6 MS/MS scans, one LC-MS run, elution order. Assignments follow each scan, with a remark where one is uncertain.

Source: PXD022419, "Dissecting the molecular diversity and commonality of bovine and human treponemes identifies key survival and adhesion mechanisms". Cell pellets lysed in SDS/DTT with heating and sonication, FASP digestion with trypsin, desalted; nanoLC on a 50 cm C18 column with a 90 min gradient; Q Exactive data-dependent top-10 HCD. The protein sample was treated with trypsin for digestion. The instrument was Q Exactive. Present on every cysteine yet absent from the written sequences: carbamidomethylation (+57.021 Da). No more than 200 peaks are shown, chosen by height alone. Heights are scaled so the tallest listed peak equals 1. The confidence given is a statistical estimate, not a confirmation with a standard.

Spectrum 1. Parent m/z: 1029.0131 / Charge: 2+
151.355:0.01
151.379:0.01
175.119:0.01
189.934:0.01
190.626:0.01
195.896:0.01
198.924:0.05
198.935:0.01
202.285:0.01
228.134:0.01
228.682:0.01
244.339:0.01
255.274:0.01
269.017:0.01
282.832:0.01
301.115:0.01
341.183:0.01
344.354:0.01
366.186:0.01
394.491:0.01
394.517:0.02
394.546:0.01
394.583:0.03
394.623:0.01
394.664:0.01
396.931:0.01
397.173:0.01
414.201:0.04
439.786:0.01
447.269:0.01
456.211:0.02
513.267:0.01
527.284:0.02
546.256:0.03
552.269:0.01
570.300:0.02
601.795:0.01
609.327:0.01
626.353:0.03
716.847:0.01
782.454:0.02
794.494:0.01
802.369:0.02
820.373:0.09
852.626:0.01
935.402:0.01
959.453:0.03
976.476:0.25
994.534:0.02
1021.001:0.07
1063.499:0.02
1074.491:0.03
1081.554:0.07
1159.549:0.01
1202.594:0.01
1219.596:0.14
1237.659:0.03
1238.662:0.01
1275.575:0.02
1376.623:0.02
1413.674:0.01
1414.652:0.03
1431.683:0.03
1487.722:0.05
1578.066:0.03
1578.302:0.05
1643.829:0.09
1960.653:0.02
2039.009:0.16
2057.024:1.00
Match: LNADIVPDKN(deam)GNMTQNRR
Probability: 0.90
Could also be: -
Molecular formula: C83H141N29O30S
Calculated monoisotopic mass: 2056.0120 Da
Order taken from the database: L1-N2, A3-D4, P7-D8, G11-R17
Explained peaks: y1 175.12 | b2 228.13 | int NAD 301.12 | int PDK 341.18 | b4-NH3 397.17 | b4 414.20 | int PDKN(deam) 456.21 | b5 527.28 | y9(2+) 546.26 | y10-NH3(2+) 601.80 | b6-NH3 609.33 | b6 626.35 | y8-NH3 959.45 | y8 976.48 | b10 1081.55 | y10 1219.60 | y12-H2O 1413.67 | y12-NH3 1414.65 | y12 1431.68 | y14 1643.83 | precursor 2057.02

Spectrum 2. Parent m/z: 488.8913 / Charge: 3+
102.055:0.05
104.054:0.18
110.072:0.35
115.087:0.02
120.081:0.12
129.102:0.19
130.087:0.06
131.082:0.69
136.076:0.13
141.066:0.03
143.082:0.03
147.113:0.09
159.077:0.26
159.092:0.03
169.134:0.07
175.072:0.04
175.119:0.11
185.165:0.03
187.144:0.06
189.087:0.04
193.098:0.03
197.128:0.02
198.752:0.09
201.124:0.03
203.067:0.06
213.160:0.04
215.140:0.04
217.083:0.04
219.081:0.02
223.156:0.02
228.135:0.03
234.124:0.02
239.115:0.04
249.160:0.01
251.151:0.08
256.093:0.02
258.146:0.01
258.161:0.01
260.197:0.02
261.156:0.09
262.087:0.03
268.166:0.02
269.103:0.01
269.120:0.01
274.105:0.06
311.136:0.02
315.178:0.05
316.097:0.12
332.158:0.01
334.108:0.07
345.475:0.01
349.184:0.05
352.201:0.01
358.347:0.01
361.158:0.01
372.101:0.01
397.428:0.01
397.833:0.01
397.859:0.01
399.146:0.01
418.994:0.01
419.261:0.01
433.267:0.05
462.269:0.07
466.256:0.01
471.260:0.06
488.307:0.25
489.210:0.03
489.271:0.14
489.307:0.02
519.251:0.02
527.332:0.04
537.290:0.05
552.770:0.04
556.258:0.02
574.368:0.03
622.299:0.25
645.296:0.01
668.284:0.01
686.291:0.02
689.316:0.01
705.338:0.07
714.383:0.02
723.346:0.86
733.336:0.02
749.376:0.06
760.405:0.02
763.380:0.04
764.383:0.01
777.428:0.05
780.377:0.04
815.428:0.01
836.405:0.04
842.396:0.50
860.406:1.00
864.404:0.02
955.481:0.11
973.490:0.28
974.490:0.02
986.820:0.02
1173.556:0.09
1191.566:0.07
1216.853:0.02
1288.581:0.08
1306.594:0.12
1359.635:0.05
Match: SADSMLHTCLSSR
Probability: 0.99
Could also be: -
Molecular formula: C57H97N19O22S2
Calculated monoisotopic mass: 1463.6497 Da
Order taken from the database: none
Explained peaks: immonium M 104.05 | immonium H 110.07 | a2 131.08 | b2-H2O 141.07 | b2 159.08 | int SS 175.07 | y1 175.12 | int LS 201.12 | int DS 203.07 | int SM 219.08 | int LH-CO 223.16 | int HT 239.12 | int LH 251.15 | b3-H2O 256.09 | int TC 262.09 | b3 274.11 | int DSM-H2O 316.10 | y3-NH3 332.16 | int DSM 334.11 | y3 349.18 | int LHT 352.20 | int CLS 361.16 | y10(3+) 397.86 | int HTC 399.15 | y4 462.27 | y9(2+) 552.77 | y5 622.30 | y12(2+) 689.32 | y6-H2O 705.34 | y6 723.35 | y7-H2O 842.40 | y7 860.41 | y8-H2O 955.48 | y8 973.49 | y8 13C 974.49 | y10-H2O 1173.56 | y10 1191.57 | y11-H2O 1288.58 | y11 1306.59

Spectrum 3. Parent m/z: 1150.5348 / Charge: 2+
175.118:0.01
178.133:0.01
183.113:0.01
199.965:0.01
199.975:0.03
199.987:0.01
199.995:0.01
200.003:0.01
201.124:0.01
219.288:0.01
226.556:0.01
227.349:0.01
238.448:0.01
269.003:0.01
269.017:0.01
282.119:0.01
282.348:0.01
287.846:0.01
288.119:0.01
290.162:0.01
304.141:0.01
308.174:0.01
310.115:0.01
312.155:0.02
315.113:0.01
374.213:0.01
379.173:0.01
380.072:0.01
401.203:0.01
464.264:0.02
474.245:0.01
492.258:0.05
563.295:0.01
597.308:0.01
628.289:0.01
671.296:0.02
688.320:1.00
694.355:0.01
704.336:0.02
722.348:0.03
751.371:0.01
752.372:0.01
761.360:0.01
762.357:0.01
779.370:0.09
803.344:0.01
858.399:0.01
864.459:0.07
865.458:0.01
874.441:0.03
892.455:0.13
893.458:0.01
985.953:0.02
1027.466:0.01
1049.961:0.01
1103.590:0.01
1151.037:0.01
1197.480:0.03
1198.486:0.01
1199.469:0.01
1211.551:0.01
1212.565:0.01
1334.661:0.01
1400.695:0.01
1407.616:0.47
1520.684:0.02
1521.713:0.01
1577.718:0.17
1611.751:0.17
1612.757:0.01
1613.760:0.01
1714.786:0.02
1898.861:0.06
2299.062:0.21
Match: LSEAPSHGLPICAYDPGCAGAR at M+1
Probability: 0.90
Could also be: -
Molecular formula: C97H151N29O32S2
Calculated monoisotopic mass: 2298.0521 Da
Order taken from the database: L1-S2, E3-A4, P5-S6, P10-I11, C12-Y14, P16-C18, A19-G20
Explained peaks: y1 175.12 | b2-H2O 183.11 | b2 201.12 | int SHG 282.12 | int SEA 288.12 | int HGL 308.17 | b3-H2O 312.16 | int PGC 315.11 | y4 374.21 | int PSHG 379.17 | b4 401.20 | int PSHGL 492.26 | y7-NH3 671.30 | y7 688.32 | a7 694.36 | b7-H2O 704.34 | b7 722.35 | a8 751.37 | a8 13C 752.37 | b8-H2O 761.36 | b8-H2O 13C 762.36 | b8 779.37 | y8 803.34 | a9 864.46 | a9 13C 865.46 | b9-H2O 874.44 | b9 892.46 | b9 13C 893.46 | b20(2+) 1027.47 | y11 1197.48 | y11 13C 1198.49 | y13 1407.62 | y15 1577.72 | b15 1611.75 | b15 13C 1612.76 | b15 13C2 1613.76 | y16 1714.79 | y18 1898.86 | precursor 2299.06

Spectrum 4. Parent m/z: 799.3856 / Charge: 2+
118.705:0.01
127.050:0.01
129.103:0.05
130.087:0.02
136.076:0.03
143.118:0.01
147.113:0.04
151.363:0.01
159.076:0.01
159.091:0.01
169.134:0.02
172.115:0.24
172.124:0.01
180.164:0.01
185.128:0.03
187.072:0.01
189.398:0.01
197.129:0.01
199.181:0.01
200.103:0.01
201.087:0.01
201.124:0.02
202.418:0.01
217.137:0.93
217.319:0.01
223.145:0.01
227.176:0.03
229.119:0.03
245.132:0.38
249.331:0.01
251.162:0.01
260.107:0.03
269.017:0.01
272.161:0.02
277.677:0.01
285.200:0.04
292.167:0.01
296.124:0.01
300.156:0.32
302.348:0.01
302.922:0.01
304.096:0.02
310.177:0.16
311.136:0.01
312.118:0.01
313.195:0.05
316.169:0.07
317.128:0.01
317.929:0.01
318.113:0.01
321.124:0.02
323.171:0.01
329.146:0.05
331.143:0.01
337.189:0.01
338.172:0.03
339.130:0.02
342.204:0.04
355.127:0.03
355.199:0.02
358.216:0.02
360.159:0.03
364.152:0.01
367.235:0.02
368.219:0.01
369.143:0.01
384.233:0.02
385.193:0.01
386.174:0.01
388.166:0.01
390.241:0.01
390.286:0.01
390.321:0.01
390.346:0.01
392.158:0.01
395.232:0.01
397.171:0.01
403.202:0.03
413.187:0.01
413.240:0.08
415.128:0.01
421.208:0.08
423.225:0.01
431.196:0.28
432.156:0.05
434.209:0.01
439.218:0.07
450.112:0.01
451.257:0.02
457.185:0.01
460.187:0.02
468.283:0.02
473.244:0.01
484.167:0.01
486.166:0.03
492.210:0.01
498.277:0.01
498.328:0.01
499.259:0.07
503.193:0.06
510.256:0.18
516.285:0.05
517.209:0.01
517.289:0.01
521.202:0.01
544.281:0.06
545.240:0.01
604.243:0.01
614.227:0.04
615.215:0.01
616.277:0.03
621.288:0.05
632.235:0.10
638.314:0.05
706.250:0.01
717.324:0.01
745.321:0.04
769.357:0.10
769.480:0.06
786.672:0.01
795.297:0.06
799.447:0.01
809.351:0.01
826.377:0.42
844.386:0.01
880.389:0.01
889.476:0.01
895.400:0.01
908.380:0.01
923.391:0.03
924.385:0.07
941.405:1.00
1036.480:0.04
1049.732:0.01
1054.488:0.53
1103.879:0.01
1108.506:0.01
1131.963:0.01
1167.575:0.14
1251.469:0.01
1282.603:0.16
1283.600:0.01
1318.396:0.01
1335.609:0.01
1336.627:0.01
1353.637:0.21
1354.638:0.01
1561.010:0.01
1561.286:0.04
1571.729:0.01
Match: MIADLLN(deam)GMQAEYK
Probability: 0.99
Could also be: -
Molecular formula: C69H112N16O23S2
Calculated monoisotopic mass: 1596.7528 Da
Order taken from the database: M1-I2
Explained peaks: y1-H2O 129.10 | y1-NH3 130.09 | immonium Y 136.08 | y1 147.11 | int AD-CO 159.08 | int IA 185.13 | int AD 187.07 | int LL-CO 199.18 | int QA 200.10 | int AE 201.09 | int DL-CO 201.12 | a2 217.14 | int LL 227.18 | int DL 229.12 | b2 245.13 | int MQ 260.11 | y2-H2O 292.17 | int IAD 300.16 | int N(deam)GM 304.10 | y2 310.18 | int QAE-H2O 311.14 | b3 316.17 | int GMQ 317.13 | int QAE 329.15 | int MQA 331.14 | int DLL 342.20 | int AEY 364.15 | int GMQA 388.17 | a4 403.20 | b4-H2O 413.19 | int IADL 413.24 | y3-H2O 421.21 | b4 431.20 | int N(deam)GMQ 432.16 | y3 439.22 | int MQAE 460.19 | int QAEY 492.21 | y4 510.26 | a5 516.29 | a5 13C 517.29 | b5 544.28 | y5-NH3 621.29 | y5 638.31 | y6 769.36 | y7-NH3 809.35 | y7 826.38 | y8-H2O 923.39 | y8-NH3 924.39 | y8 941.41 | y9-H2O 1036.48 | y9 1054.49 | y10 1167.58 | y11 1282.60 | y11 13C 1283.60 | y12 1353.64 | y12 13C 1354.64

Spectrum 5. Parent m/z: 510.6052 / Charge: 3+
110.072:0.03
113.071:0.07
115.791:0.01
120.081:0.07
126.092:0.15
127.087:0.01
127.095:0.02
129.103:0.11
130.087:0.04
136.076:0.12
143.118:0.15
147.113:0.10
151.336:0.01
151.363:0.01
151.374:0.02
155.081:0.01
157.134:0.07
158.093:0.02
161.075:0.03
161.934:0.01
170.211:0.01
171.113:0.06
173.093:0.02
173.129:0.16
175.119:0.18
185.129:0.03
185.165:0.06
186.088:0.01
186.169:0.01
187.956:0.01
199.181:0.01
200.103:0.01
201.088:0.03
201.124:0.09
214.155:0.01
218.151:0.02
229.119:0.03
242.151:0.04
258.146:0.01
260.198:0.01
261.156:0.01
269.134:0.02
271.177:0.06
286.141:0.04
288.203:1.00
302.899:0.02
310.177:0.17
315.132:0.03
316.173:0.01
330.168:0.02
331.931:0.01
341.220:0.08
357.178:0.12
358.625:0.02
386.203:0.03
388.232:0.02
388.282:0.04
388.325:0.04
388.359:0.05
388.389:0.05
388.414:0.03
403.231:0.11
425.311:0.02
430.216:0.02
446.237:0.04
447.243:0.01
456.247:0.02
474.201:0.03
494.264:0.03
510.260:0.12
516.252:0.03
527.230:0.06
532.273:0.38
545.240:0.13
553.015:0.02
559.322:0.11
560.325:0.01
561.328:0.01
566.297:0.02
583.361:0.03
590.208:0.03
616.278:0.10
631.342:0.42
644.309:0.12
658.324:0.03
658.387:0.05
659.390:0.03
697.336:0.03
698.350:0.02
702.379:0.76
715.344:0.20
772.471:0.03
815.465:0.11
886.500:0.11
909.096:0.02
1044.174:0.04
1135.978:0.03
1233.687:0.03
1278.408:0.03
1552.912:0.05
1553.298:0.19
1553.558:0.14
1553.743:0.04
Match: GMDK(ac)AVAIAVEDIR
Probability: 0.70
Could also be: (ac)-GMDKAVAIAVEDIR - 0.20
Explained peaks (best match): immonium K(ac)-NH3 126.09 | immonium K(ac)-NH3 13C 127.10 | immonium K(ac) 143.12 | int AI-CO 157.13 | y1-NH3 158.09 | a2 161.08 | int AV 171.11 | y1 175.12 | int AI 185.13 | int VE-CO 201.12 | int K(ac)A-CO 214.16 | int VE 229.12 | int K(ac)A 242.15 | int DK(ac)-CO 258.15 | y2-NH3 271.18 | int DK(ac) 286.14 | y2 288.20 | y5(2+) 316.17 | int K(ac)AV 341.22 | int DK(ac)A 357.18 | y3-NH3 386.20 | y3 403.23 | int DK(ac)AV 456.25 | b4 474.20 | b5-H2O 527.23 | y4 532.27 | b5 545.24 | y5 631.34 | b6 644.31 | b7-H2O 697.34 | y6 702.38 | b7 715.34 | y7 815.47 | y8 886.50

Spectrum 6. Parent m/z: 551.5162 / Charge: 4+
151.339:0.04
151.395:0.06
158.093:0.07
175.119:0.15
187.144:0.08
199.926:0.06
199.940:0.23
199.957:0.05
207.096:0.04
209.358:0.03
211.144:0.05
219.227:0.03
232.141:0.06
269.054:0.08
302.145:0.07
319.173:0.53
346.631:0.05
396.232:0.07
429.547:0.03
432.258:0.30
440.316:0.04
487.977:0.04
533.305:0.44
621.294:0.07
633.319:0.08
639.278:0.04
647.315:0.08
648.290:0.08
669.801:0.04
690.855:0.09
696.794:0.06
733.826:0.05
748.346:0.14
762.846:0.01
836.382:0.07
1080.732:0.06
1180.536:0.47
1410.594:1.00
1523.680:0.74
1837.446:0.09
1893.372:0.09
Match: DDAKPFLMPIEDIFTISGR, carrying a calcium ion in place of two protons (+37.947 Da) at an undetermined site
Probability: 0.40
Could also be: anything else - 0.60
Explained peaks: y1-NH3 158.09 | y1 175.12 | int PI 211.14 | y2 232.14 | y3-NH3 302.15 | y3 319.17 | y4 432.26 | y5 533.31 | b11-H2O(2+) 639.28 | b11(2+) 648.29 | b12-H2O(2+) 696.79 | b12 1410.59 | b13 1523.68